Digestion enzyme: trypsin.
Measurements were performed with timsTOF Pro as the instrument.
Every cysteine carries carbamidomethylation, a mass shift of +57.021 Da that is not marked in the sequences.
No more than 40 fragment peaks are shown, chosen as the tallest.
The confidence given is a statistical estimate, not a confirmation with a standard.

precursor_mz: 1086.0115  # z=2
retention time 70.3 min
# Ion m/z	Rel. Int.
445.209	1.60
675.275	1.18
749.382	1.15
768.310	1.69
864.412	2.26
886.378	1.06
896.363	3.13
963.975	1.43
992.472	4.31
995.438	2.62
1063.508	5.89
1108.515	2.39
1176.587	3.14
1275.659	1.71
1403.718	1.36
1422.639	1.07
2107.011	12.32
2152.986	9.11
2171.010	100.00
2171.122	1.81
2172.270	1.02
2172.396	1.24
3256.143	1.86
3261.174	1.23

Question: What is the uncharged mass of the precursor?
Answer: 2170.008 Da, where the mass equals 2 times (m/z − 1.00728).

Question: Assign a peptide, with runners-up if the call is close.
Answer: M(ox)PLSCYQVLAQDCTVELK, high

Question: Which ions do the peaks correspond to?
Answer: y6 749.38 | y7 +D 864.41 | y8 +Q 992.47 | y9 +A 1063.51 | y10 +L 1176.59 | y11 +V 1275.66 | y12 +Q 1403.72 | y16^2 963.98 | b4 445.21 | b6 +CY 768.31 | b7 +Q 896.36 | b8 +V 995.44 | b9 +L 1108.52 | b12 +AQD 1422.64 | precursor 2171.01

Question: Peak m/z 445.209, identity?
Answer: m/z: 445.209 | Ion: b4 | Description: the first 4 residues (MPLS), charge 1+

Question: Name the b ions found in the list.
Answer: b4, b6, b7, b8, b9 and b12.

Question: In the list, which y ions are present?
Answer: y6, y7, y8, y9, y10, y11, y12 and y16.

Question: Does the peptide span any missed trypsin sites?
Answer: No, none.